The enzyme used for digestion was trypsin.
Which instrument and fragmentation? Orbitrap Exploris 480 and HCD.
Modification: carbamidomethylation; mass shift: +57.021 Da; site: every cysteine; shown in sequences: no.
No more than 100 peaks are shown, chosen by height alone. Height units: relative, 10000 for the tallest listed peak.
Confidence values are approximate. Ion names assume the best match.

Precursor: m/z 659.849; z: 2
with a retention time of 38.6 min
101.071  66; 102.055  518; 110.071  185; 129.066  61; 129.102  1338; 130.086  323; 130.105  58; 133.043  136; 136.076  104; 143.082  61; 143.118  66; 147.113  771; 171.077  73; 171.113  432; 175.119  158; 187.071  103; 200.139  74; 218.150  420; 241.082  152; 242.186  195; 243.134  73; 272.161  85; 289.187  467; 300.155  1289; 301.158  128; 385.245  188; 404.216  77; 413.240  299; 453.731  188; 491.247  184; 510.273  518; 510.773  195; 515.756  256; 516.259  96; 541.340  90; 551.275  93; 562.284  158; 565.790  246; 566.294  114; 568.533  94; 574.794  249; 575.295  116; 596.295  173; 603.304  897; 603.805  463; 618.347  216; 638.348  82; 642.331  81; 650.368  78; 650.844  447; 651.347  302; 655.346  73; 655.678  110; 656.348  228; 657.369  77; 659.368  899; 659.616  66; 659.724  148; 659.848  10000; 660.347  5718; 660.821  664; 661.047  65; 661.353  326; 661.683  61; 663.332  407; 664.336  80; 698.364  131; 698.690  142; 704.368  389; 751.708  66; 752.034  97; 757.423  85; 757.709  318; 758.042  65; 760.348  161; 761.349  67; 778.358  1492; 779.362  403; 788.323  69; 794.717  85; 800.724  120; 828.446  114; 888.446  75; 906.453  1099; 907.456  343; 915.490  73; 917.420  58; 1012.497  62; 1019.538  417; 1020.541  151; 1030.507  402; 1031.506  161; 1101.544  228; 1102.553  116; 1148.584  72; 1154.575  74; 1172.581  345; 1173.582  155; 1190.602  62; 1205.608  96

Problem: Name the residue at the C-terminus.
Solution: Lysine, symbol K.

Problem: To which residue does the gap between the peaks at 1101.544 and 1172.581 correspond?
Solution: The spacing comes out at 71.037. That corresponds to alanine (A), residue mass 71.037.

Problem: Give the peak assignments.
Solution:
147.113	y1+ +K
218.150	y2+ +A
289.187	y3+ +A
404.216	y4+ +D
491.247	y5+ +S
562.284	y6+ +A
663.332	y7+ +T
778.358	y8+ +D
906.453	y9+ +K
453.731	y9++
1019.538	y10+ +L
510.273	y10++
1148.584	y11+ +E
574.794	y11++
1205.608	y12+ +G
603.304	y12++
171.113	b2+ +LG
300.155	b3+ +E
413.240	b4+ +L
541.340	b5+ +K
828.446	b8+ +DTA
1030.507	b10+ +SD
515.756	b10++
1101.544	b11+ +A
551.275	b11++
1172.581	b12+ +A
129.102	y1-H2O+
130.086	y1-NH3+
200.139	y2-H2O+
760.348	y8-H2O+
888.446	y9-H2O+
565.790	y11-H2O++
638.348	b6-H2O+
1012.497	b10-H2O+
1154.575	b12-H2O+
143.118	a2+
272.161	a3+
385.245	a4+
650.844	precursor-H2O++
659.848	precursor++
143.082	internal AA
187.071	internal GE
242.186	internal LK
243.134	internal EL
102.055	Imm-E
130.105	y1-H2O+ M+1
301.158	b3+ M+1
510.773	y10++ M+1
516.259	b10++ M+1
566.294	y11-H2O++ M+1
575.295	y11++ M+1
603.805	y12++ M+1
651.347	precursor-H2O++ M+1
660.347	precursor++ M+1
664.336	y7+ M+1
761.349	y8-H2O+ M+1
779.362	y8+ M+1
907.456	y9+ M+1
1020.541	y10+ M+1
1031.506	b10+ M+1
1102.553	b11+ M+1
1173.582	b12+ M+1

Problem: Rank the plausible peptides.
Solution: LGELKDTASDAAK (0.99)

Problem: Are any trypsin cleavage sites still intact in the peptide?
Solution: 1 skipped, after K5.

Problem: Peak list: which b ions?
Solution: b2, b3, b4, b5, b8, b10, b11 and b12.